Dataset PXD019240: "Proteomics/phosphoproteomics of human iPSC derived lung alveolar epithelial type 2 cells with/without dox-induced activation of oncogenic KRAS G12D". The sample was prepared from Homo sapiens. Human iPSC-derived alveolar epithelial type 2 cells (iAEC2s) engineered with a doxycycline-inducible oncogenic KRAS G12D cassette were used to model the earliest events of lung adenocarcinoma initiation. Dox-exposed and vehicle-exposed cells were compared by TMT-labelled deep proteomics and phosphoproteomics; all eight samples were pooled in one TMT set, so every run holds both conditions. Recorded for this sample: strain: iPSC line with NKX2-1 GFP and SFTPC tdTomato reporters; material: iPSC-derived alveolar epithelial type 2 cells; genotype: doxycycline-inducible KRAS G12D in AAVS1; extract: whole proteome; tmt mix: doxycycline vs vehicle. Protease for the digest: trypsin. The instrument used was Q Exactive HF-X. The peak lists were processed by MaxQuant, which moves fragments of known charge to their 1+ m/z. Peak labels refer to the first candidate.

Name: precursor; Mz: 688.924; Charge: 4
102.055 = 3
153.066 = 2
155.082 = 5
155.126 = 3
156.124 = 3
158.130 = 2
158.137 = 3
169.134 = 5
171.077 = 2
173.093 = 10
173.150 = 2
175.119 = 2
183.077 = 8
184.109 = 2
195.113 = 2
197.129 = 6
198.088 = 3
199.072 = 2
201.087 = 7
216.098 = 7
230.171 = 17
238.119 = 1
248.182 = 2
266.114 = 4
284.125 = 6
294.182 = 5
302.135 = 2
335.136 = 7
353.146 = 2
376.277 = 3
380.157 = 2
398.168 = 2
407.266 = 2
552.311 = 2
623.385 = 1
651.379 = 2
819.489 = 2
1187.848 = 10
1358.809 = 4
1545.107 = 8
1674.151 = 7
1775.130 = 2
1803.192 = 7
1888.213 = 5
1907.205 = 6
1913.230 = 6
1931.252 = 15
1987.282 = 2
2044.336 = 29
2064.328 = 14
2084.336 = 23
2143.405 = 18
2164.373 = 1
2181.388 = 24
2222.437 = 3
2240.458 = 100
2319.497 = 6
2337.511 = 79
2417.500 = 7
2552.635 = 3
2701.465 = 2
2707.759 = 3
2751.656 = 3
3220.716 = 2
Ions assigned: y1 = 376.277 | y4 = 1187.848 | y5 = 1545.107 | y6 = 1674.151 | y7 = 1803.192 | y8 = 1931.252 | y9 = 2044.336 | y10 = 2143.405 | y11 = 2240.458 | y12 = 2337.511 | b2 = 201.087 | b3 = 302.135 | y8-H2O = 1913.230 | y11-H2O = 2222.437 | y12-H2O = 2319.497 | b2-H2O = 183.077 | b3-H2O = 284.125 | b4-H2O = 398.168 | a1 = 102.055 | a2 = 173.093 | int. PV-CO = 169.134 | int. PP = 195.113 | int. PV = 197.129 | int. TN-H2O = 198.088 | int. TN = 216.098 | int. PPV = 294.182 | int. PPVI = 407.266 | cleaved tag = 230.171
Peptide matches:
* EATNPPVIQEEK[TMT6plex]PK[TMT6plex]K[TMT6plex]K[TMT6plex]	0.99
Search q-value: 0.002 | Protein: Protein disulfide-isomerase A3 (PDIA3, P30101) | Position in protein: 483-498 | Organism: Homo sapiens | Measured neutral mass: 2751.667 Da